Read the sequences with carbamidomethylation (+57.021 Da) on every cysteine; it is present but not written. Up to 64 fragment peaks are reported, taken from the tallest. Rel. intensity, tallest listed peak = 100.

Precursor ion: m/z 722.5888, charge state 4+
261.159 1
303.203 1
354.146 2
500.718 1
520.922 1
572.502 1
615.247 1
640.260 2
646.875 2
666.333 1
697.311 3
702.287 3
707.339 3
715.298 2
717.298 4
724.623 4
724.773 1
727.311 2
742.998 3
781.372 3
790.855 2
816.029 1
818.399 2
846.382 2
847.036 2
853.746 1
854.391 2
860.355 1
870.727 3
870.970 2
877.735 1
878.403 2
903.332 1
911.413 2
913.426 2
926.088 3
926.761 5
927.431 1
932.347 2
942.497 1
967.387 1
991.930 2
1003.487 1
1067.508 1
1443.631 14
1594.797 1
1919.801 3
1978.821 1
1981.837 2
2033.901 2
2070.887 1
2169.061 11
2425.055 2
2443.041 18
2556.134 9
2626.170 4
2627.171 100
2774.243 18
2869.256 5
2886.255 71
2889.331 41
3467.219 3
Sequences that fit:
1. LFAITDHGPDMEDAPHHWHFINMR: high
Mods: none
Elemental formula: C130H183N37O35S2
Error: +4.9 ppm
Matched intensity: 40%
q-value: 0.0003
Matched peaks:
261.159 1 [b2]
303.203 1 [?]
354.146 2 [?]
500.718 1 [?]
520.922 1 [y12 3+]
572.502 1 [?]
615.247 1 [?]
640.260 2 [?]
646.875 2 [?]
666.333 1 [?]
697.311 3 [y17 3+]
702.287 3 [?]
707.339 3 [?]
715.298 2 [?]
717.298 4 [?]
724.623 4 [?]
724.773 1 [?]
727.311 2 [?]
742.998 3 [y18 3+]
781.372 3 [?]
790.855 2 [?]
816.029 1 [?]
818.399 2 [?]
846.382 2 [?]
847.036 2 [?]
853.746 1 [?]
854.391 2 [?]
860.355 1 [?]
870.727 3 [?]
870.970 2 [?]
877.735 1 [?]
878.403 2 [?]
903.332 1 [?]
911.413 2 [?]
913.426 2 [?]
926.088 3 [?]
926.761 5 [?]
927.431 1 [?]
932.347 2 [?]
942.497 1 [?]
967.387 1 [?]
991.930 2 [?]
1003.487 1 [y7]
1067.508 1 [b10]
1443.631 14 [?]
1594.797 1 [?]
1919.801 3 [?]
1978.821 1 [?]
1981.837 2 [?]
2033.901 2 [?]
2070.887 1 [b18]
2169.061 11 [?]
2425.055 2 [y20-H2O]
2443.041 18 [y20]
2556.134 9 [y21]
2626.170 4 [?]
2627.171 100 [y22]
2774.243 18 [y23]
2869.256 5 [?]
2886.255 71 [?]
2889.331 41 [?]
3467.219 3 [?]

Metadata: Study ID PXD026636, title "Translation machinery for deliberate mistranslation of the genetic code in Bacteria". Sample source (organism): Escherichia coli. The study examines whether an unusual prolyl-tRNA synthetase isoform (ProRSx) and its tRNA (tRNAProA), found mainly in plant-pathogenic Streptomyces, let cells read GCU alanine codons as proline. A GFP-mCherry reporter protein was purified from Escherichia coli and analysed by mass spectrometry to detect Ala→Pro substitutions. Sample conditions: material: affinity-purified GFP-mCherry reporter protein; extract: trypsin and chymotrypsin digest. Digestion of the proteins employed trypsin. Instrument | timsTOF Pro.